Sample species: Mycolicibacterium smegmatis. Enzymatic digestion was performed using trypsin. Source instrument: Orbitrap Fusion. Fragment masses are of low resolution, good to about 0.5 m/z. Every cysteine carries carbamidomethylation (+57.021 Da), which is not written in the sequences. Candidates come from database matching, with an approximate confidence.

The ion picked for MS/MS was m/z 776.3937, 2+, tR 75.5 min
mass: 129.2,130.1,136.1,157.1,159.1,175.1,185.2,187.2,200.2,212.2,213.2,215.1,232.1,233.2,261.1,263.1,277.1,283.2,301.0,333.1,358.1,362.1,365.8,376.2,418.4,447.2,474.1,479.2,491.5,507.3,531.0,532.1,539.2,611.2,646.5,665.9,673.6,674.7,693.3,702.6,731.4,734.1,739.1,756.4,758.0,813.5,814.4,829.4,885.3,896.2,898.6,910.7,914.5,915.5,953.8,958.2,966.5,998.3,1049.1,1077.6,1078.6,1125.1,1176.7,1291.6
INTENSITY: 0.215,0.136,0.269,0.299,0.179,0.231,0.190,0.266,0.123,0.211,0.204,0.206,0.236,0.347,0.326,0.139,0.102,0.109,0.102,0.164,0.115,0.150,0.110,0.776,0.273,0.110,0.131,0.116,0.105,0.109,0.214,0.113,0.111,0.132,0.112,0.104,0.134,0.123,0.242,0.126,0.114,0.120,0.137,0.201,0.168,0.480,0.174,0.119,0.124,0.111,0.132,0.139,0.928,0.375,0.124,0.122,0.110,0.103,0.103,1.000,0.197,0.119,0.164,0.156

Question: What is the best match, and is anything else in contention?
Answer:
#1 LFDVYTGPQIGEGR, probability 99%

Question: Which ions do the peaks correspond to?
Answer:
m/z 1077.6: y10
m/z 914.5: y9
m/z 376.2: b3
m/z 813.5: y8
m/z 915.5: y9 isotope
m/z 233.2: a2
m/z 261.1: b2
m/z 157.1: y1-H2O
m/z 136.1: imm(Y)
m/z 232.1: y2
m/z 175.1: y1
m/z 215.1: y2-NH3
m/z 756.4: y7
m/z 1078.6: y10 isotope
m/z 814.4: y8 isotope
m/z 1176.7: y11
m/z 1291.6: y12
m/z 646.5: y12 2+
m/z 539.2: y10 2+
m/z 447.2: a4

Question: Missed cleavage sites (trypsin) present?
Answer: None were missed.

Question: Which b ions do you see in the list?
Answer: b2 and b3.

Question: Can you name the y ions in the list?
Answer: y1, y2, y7, y8, y9, y10, y11 and y12.

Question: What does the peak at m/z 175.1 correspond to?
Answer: The peak at m/z 175.1 belongs to y1, i.e. the last residue (R), charge 1+.